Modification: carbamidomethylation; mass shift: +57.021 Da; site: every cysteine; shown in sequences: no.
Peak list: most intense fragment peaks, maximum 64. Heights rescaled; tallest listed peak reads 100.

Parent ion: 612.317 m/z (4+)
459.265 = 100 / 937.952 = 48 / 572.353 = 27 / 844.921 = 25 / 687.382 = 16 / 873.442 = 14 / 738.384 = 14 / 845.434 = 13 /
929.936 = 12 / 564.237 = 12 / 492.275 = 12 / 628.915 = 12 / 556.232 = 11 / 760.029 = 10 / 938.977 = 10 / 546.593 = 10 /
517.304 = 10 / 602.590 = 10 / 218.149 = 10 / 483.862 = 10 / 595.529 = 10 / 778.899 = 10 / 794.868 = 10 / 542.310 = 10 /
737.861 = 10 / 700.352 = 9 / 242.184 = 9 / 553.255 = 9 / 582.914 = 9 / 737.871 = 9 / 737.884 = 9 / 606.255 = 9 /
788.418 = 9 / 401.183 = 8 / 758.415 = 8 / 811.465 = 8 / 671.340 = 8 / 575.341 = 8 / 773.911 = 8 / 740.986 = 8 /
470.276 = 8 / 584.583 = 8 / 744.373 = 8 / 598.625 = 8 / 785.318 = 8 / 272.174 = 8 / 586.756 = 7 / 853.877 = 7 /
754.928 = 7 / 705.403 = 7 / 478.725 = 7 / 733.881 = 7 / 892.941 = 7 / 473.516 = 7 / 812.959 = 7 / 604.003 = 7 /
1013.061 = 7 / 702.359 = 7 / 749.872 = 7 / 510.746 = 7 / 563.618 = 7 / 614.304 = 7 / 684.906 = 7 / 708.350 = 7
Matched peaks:
242.184,b2
459.265,y4
510.746,b8++
563.618,b14+++
572.353,y5
687.382,y6
700.352,b11-H2O++
737.871,b12++
758.415,y7
778.899,b13-NH3++
844.921,b14++
873.442,y8
937.952,b16++
Assignment: IKFEMEQNLRQGVDADINGLR, 0.90
Mods: none; Calculated mass: 2445.2434 Da; Matched intensity: 39%; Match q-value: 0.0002; Protein: Keratin, type I cytoskeletal 9 (KRT9, P35527); Location: 241-261; Observed mass: 2445.239 Da

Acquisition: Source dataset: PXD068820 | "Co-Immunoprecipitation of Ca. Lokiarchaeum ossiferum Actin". Material from Candidatus Lokiarchaeum ossiferum was analysed. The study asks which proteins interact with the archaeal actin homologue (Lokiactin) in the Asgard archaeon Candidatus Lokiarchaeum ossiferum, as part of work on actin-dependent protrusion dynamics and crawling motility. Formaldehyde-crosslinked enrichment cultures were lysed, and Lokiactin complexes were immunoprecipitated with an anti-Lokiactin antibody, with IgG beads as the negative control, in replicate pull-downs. Sample conditions: material: formaldehyde-crosslinked cell lysate; treatment: anti-Lokiactin antibody pull-down; extract: immunoprecipitation, on-bead digest. The digesting enzyme was trypsin. The instrument was timsTOF HT.